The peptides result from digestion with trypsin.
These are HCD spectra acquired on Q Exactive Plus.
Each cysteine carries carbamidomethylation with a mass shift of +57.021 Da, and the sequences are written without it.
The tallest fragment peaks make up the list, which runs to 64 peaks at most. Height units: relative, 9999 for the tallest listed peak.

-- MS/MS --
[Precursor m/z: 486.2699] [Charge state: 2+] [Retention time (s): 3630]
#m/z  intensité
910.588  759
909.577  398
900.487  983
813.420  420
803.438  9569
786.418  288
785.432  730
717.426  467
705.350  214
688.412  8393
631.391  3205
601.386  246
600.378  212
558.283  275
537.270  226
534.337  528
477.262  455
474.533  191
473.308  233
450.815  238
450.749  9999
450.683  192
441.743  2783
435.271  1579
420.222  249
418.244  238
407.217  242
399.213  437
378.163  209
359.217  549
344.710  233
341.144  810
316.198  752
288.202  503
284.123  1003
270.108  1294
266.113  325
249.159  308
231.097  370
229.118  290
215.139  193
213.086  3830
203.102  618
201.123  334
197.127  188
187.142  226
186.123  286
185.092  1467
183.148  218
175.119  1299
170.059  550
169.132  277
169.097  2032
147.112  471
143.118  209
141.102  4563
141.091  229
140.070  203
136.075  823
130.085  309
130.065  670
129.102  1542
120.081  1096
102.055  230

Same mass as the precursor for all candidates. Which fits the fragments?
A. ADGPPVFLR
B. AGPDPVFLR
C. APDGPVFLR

C, namely APDGPVFLR.

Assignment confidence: near certain
Annotation:
- 120.081: Imm-F
- 141.102: a2
- 169.097: b2
- 169.132: int. PV-CO
- 175.119: y1
- 185.092: int. PD-CO
- 197.127: int. PV
- 213.086: int. PD
- 266.113: b3-H2O
- 270.108: int. PDG
- 284.123: b3
- 288.202: y2
- 316.198: y5++
- 341.144: b4
- 344.710: y6++
- 418.244: y3-NH3
- 435.271: y3
- 441.743: y8-H2O++
- 450.749: y8++
- 477.262: parent-H2O++
- 534.337: y4
- 537.270: b6
- 631.391: y5
- 688.412: y6
- 785.432: y7-H2O
- 786.418: y7-NH3
- 803.438: y7
- 900.487: y8